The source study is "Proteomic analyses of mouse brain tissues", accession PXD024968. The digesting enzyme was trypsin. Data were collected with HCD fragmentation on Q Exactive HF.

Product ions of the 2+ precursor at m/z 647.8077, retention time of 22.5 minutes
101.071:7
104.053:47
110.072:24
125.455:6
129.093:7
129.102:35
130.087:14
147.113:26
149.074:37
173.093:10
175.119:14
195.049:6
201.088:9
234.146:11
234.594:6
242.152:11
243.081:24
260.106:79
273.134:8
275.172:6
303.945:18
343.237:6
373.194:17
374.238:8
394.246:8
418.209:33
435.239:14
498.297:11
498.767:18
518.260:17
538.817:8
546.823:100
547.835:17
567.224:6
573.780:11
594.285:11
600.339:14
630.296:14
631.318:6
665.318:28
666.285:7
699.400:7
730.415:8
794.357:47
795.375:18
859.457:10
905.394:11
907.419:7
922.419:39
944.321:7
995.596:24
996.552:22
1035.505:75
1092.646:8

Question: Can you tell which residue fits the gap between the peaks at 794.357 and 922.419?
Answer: The gap comes to 128.062. The residue that fits is glutamine (Q), residue mass 128.059.

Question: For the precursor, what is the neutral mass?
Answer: The expression (m/z − 1.00728) × 2 evaluates to 1293.601 Da.

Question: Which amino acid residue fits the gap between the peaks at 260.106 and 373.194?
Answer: A gap of 113.088 fits leucine or isoleucine (L/I), residue mass 113.084.

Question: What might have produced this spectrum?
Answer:
* MQLQEAC[Carbamidomethyl]MRK (prob. 0.99)

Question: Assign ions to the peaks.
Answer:
m/z 147.11: y1+
m/z 594.29: y4+
m/z 665.32: y5+
m/z 794.36: y6+
m/z 922.42: y7+
m/z 1035.51: y8+
m/z 518.26: y8++
m/z 260.11: b2+
m/z 373.19: b3+
m/z 630.30: b5+
m/z 129.10: y1-H2O+
m/z 130.09: y1-NH3+
m/z 905.39: y7-NH3+
m/z 573.78: y9-NH3++
m/z 243.08: b2-NH3+
m/z 173.09: int. EA-CO
m/z 201.09: int. EA
m/z 242.15: int. QL
m/z 101.07: imm. Q
m/z 104.05: imm. M

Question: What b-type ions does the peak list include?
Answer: b2, b3 and b5.

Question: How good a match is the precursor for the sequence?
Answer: Calculation gives m/z 647.8069, hence an error of +1.3 ppm.

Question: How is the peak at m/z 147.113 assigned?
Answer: Assignment for m/z 147.113: y1+, i.e. the last residue (K), charge 1+.

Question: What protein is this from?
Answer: Tripartite motif-containing protein 72 (Trim72, Q1XH17), residues 138 to 147.